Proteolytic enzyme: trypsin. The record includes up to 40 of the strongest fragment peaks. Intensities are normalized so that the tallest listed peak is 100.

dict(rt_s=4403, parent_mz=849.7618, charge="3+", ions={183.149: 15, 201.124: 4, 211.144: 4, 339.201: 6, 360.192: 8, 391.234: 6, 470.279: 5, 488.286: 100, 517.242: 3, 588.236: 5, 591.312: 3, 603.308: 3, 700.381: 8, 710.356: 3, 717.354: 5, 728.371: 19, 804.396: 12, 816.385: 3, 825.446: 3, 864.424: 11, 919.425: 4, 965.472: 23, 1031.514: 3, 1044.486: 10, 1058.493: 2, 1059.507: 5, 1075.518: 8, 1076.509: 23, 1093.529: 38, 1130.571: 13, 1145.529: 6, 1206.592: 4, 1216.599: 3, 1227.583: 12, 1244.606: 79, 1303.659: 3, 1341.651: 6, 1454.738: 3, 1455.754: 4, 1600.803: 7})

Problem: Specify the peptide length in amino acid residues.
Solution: 22 amino acid residues.

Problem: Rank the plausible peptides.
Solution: VTYNLHPSFANPIQTFNDPPFK
Assignment confidence: near certain

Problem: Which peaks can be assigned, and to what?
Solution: 488.286 = y4 | 1244.606 = b11 | 1093.529 = y9 | 1076.509 = y9-NH3 | 965.472 = y8 | 728.371 = b6 | 183.149 = int. PI-CO | 1130.571 = b10 | 1227.583 = b11-NH3 | 864.424 = y7 | 1075.518 = y9-H2O | 700.381 = a6 | 391.234 = y3 | 339.201 = int. PIQ | 1341.651 = b12 | 717.354 = y6 | 470.279 = y4-H2O | 201.124 = b2 | 211.144 = int. PI | 1454.738 = b13 | 710.356 = b6-H2O | 603.308 = y5 | 517.242 = int. PSFAN | 591.312 = b5 | 1303.659 = y11

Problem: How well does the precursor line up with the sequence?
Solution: The calculated m/z comes out at 849.7604, for an error of +1.6 ppm.

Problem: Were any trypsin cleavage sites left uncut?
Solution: No, none.

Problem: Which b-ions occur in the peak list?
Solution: b2, b5, b6, b10, b11, b12 and b13.